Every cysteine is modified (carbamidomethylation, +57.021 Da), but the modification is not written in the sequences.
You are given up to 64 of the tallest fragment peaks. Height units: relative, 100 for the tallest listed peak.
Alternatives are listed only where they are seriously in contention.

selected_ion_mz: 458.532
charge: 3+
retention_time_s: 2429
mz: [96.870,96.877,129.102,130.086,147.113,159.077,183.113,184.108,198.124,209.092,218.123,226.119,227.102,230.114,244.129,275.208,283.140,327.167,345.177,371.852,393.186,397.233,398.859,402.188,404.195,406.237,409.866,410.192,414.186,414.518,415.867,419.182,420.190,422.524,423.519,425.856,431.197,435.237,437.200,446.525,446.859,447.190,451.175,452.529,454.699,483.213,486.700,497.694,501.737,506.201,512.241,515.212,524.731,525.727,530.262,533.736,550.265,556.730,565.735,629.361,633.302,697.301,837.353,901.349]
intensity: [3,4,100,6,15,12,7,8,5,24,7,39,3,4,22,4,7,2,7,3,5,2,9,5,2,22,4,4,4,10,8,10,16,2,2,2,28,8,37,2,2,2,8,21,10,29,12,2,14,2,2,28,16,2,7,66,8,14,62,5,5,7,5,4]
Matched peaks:
y1: 147.113
y2: 275.208
y3: 435.237
y3²⁺: 218.123
y4: 550.265
y5: 697.301
y8²⁺: 486.700
y9²⁺: 515.212
y10²⁺: 565.735
y11³⁺: 420.190
b2: 244.129
b3: 345.177
b6: 530.262
y1-H2O: 129.102
y1-NH3: 130.086
y5-CH4SO: 633.302
y8-CH4SO²⁺: 454.699
y9-CH4SO²⁺: 483.213
y10-CH4SO²⁺: 533.736
y10-H2O²⁺: 556.730
b2-H2O: 226.119
b2-NH3: 227.102
b3-H2O: 327.167
b6-H2O: 512.241
p-CH4SO³⁺: 437.200
p-H2O³⁺: 452.529
internal-TGA: 230.114
Match: DKTGAGM[+15.9949]M[+15.9949]DCKK (90%)
Modifications: oxidation on M7 and oxidation on M8
Explained intensity: 68%
Measured neutral mass: 1372.574 Da
Residues the ladder does not order: A5-G6

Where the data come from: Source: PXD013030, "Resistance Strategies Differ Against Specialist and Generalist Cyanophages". Sample conditions: organism: Synechococcus; treatment: cyanophage infection. Proteins were proteolysed with trypsin. The instrument was Q Exactive, and the fragmentation method was HCD.